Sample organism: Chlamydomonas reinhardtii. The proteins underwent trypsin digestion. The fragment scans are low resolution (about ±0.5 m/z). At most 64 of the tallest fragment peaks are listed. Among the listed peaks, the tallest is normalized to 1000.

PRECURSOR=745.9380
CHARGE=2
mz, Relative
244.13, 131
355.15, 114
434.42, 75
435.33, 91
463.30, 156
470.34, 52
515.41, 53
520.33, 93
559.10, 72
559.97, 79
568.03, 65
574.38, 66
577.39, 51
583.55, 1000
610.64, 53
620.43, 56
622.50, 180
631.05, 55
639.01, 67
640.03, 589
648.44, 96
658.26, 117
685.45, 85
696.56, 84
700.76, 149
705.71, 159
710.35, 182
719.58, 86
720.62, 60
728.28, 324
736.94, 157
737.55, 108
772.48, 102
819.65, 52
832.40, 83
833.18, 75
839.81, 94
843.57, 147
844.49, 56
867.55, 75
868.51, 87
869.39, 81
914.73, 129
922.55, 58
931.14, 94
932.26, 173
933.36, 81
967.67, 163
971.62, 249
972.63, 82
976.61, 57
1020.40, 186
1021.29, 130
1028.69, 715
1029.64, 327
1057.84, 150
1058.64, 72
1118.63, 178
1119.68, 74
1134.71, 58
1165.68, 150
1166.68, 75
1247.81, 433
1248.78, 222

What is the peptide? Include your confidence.
VILHGGAASGLTGLPK
P(correct): 99%

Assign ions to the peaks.
y2	244.13
a4	435.33
b4	463.30
y5	515.41
b5	520.33
b13²⁺	568.03
y13-H2O²⁺	574.38
b6	577.39
y13²⁺	583.55
a7	620.43
y14-H2O²⁺	631.05
y14²⁺	640.03
b7	648.44
y7	685.45
y15²⁺	696.56
b8	719.58
p-H2O²⁺	736.94
y8	772.48
y9	843.57
y9+i	844.49
y10	914.73
y11	971.62
y11+i	972.63
b11	976.61
y12	1028.69
y12+i	1029.64
b13	1134.71
y13	1165.68
y13+i	1166.68
b14	1247.81
b14+i	1248.78

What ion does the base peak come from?
The annotation at m/z 583.55 is y13²⁺, which stands for the last 13 residues (HGGAASGLTGLPK), charge 2+.

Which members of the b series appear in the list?
b4, b5, b6, b7, b8, b11, b13 and b14.

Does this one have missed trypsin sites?
Zero.

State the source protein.
FAS1 domain-containing protein (CHLRE_16g693950v5, A0A2K3CSC7), residues 672 to 687.